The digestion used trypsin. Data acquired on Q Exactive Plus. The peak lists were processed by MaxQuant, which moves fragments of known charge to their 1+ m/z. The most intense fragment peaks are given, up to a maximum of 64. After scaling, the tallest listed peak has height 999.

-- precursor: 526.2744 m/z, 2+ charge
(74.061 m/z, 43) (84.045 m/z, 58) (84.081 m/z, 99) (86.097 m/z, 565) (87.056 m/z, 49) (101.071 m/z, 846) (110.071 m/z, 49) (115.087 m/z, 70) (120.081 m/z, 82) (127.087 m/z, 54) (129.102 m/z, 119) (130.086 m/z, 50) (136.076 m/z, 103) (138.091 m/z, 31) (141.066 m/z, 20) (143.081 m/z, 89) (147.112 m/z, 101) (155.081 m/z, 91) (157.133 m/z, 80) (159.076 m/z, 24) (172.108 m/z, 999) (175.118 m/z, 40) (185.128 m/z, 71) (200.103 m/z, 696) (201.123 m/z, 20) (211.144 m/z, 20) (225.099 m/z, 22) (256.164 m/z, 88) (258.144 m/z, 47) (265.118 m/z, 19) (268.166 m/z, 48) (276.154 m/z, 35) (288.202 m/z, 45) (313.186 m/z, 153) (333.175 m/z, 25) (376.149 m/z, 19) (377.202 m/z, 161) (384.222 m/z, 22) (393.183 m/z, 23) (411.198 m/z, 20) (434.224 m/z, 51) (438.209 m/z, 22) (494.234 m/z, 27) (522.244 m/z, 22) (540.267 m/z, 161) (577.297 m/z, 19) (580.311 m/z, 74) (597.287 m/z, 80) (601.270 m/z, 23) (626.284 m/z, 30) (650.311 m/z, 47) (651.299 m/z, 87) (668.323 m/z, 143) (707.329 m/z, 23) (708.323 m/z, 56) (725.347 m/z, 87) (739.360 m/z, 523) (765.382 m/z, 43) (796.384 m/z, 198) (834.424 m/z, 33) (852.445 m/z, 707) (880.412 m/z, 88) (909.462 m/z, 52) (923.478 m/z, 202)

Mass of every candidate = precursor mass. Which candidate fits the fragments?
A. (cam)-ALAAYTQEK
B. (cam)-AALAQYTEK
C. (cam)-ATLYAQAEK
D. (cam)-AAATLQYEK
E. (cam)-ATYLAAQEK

The answer is B, (cam)-AALAQYTEK.

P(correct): 85%
What each peak is: 74.061 imm(T), 84.045 imm(E-H2O), 84.081 imm(K-NH3), 86.097 imm(L/I), 101.071 a1, 129.102 y1-H2O, 130.086 y1-NH3, 136.076 imm(Y), 147.112 y1, 157.133 AL-CO internal, 172.108 a2, 185.128 AL internal, 200.103 b2, 256.164 ALA internal, 258.144 y2-H2O, 265.118 YT internal, 276.154 y2, 313.186 b3, 377.202 y3, 384.222 b4, 540.267 y4, 650.311 y5-H2O, 651.299 y5-NH3, 668.323 y5, 739.360 y6, 852.445 y7, 923.478 y8